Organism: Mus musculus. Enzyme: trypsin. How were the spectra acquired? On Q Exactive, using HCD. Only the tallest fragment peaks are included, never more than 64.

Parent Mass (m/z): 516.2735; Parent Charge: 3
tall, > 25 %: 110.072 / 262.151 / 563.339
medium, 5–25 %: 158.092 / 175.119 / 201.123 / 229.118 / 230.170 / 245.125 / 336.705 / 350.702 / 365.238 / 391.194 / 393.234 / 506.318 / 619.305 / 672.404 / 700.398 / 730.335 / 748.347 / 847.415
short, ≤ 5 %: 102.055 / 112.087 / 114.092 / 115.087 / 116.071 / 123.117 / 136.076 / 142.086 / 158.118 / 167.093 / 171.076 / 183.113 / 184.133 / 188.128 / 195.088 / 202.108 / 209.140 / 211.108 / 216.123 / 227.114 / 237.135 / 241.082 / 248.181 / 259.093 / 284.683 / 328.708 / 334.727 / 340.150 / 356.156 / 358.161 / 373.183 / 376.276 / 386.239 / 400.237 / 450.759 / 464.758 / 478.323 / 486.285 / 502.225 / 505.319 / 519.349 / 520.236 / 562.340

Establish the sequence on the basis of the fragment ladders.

Charge 3+ and m/z 516.2735 put the neutral mass of the precursor at 1545.799 Da.

y series, C-terminal residue first, counted from water plus a proton (19.018):
y1 175.119: +156.101 = R
y2 262.151: +87.032 = S
y3 391.194: +129.043 = E
y4 520.236: +129.042 = E
y5 619.305: +99.069 = V
y6 748.347: +129.042 = E
y7 847.415: +99.068 = V
Gap from the last y ion to MH+: 699.39 = an unread stretch

The b series goes from the N-terminus, and its starting value is a proton (1.007):
b1 393.234: +392.227 = Y with the terminal +229.16
b2 506.318: +113.084 = L/I
b3 563.339: +57.021 = G
b4 700.398: +137.059 = H

Matched peptide: [TMT6plex]-YLGHVEVEESR. Calculated mass: 1545.799 Da. Caveat: nothing in these steps tells L from I.

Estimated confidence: 99%
Peak labels: {"Imm-E": 102.055, "Imm-H": 110.072, "Imm-R-NH3": 112.087, "Imm-Y": 136.076, "y1-NH3": 158.092, "int. GH-CO": 167.093, "y1": 175.119, "int. GH": 195.088, "int. VE-CO": 201.123, "int. HV-CO": 209.140, "int. VE-H2O": 211.108, "int. VE": 229.118, "tag ion": 230.170, "int. HV": 237.135, "int. EE-H2O": 241.082, "y2-NH3": 245.125, "int. EE": 259.093, "y2": 262.151, "int. EVE-H2O": 340.150, "b4(2+)": 350.702, "int. EVE": 358.161, "a1": 365.238, "y3-H2O": 373.183, "y3": 391.194, "b1": 393.234, "b5(2+)": 400.237, "b6(2+)": 464.758, "a2": 478.323, "y4-H2O": 502.225, "b2": 506.318, "y4": 520.236, "b3": 563.339, "y5": 619.305, "a4": 672.404, "b4": 700.398, "y6-H2O": 730.335, "y6": 748.347, "y7": 847.415}